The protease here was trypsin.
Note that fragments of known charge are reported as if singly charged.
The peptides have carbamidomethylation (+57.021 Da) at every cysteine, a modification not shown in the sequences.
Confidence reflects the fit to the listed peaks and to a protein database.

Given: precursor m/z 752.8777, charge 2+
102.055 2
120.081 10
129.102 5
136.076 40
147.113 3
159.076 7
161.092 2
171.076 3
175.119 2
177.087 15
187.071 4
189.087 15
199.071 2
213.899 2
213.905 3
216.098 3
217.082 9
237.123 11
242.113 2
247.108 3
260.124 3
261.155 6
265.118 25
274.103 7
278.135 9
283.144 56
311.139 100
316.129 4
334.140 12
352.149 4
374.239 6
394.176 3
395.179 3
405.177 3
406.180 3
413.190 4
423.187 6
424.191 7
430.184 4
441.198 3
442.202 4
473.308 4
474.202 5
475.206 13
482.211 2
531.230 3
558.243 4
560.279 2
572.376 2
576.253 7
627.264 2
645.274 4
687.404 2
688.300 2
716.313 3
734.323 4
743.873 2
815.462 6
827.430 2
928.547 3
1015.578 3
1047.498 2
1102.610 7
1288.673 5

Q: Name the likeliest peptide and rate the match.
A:
- SEGESSIQDVVINK (99%)

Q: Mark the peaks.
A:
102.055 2 immonium E
120.081 10 ?
129.102 5 y1-H2O
136.076 40 ?
147.113 3 y1
159.076 7 ?
161.092 2 ?
171.076 3 ?
175.119 2 ?
177.087 15 ?
187.071 4 ?
189.087 15 a2
199.071 2 b2-H2O
213.899 2 ?
213.905 3 ?
216.098 3 ?
217.082 9 b2
237.123 11 ?
242.113 2 ?
247.108 3 ?
260.124 3 ?
261.155 6 y2
265.118 25 ?
274.103 7 b3
278.135 9 ?
283.144 56 ?
311.139 100 ?
316.129 4 ?
334.140 12 ?
352.149 4 ?
374.239 6 y3
394.176 3 ?
395.179 3 ?
405.177 3 ?
406.180 3 ?
413.190 4 ?
423.187 6 ?
424.191 7 ?
430.184 4 ?
441.198 3 ?
442.202 4 ?
473.308 4 y4
474.202 5 ?
475.206 13 ?
482.211 2 ?
531.230 3 ?
558.243 4 ?
560.279 2 ?
572.376 2 y5
576.253 7 ?
627.264 2 ?
645.274 4 ?
687.404 2 y6
688.300 2 ?
716.313 3 ?
734.323 4 ?
743.873 2 p-H2O^2
815.462 6 y7
827.430 2 ?
928.547 3 y8
1015.578 3 y9
1047.498 2 ?
1102.610 7 y10
1288.673 5 y12

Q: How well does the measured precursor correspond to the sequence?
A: Theory gives m/z 752.8781; the error is then -0.5 ppm.

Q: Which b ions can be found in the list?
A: b2 and b3.

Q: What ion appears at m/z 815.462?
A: Peak m/z 815.462 -> y7: the last 7 residues (QDVVINK), charge 1+.

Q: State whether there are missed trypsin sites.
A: Missed sites: 0.